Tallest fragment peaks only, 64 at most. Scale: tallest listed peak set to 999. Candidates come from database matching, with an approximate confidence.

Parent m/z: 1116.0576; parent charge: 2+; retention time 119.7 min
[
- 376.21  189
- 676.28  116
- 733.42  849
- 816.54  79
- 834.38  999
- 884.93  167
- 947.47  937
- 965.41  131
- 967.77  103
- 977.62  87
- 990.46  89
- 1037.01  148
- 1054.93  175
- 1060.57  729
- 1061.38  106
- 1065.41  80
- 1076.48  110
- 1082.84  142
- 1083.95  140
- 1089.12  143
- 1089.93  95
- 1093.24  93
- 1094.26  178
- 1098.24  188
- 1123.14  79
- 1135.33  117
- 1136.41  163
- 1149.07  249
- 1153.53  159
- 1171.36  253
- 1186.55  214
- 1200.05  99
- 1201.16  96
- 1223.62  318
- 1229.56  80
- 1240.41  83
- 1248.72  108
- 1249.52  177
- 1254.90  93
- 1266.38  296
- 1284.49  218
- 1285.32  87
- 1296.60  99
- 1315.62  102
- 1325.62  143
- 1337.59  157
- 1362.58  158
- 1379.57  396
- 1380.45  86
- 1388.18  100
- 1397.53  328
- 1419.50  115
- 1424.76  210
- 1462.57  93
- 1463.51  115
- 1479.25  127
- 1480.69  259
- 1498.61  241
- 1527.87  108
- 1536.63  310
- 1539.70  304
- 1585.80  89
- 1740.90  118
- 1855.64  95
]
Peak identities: 376.21 = y1 +K(+229.16), 676.28 = y4 +GQD, 733.42 = y5 +G, 834.38 = y6 +T, 947.47 = y7 +L, 1060.57 = y8 +L, 1223.62 = y9 +Y, 1337.59 = y10 +N, 1424.76 = y11 +S, 1539.70 = y12 +D, 884.93 = y14++ +TQ, 1065.41 = y17++ +VDF, 1171.36 = b10, 1284.49 = b11 +L, 1397.53 = b12 +L, 1498.61 = b13 +T, 1855.64 = b17, 816.54 = y6-H2O, 1379.57 = b12-H2O, 1480.69 = b13-H2O, 1061.38 = y8 13C, 1285.32 = b11 13C, 1380.45 = b12-H2O 13C
Candidates, best first:
1. TVDFTQDSNYLLTGGQDK(+229.16): 0.99
Modified residues: a TMT 6/10/11-plex tag on K18
Elemental formula: C94[13C]4H152N23[15N]O35
Mass error: +2.2 ppm
Explained intensity: 57%
Source protein: Serine-threonine kinase receptor-associated protein (STRAP, Q9Y3F4)
Neutral mass: 2230.101 Da
Residues whose order the peaks leave open: V2-F4, T5-Q6, G15-D17

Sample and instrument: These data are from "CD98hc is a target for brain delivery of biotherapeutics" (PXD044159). Sample: Homo sapiens. The digestion used trypsin. Mass spectrometer: Orbitrap Fusion. Fragmentation method: CID. The fragment scans are low resolution (about ±0.5 m/z).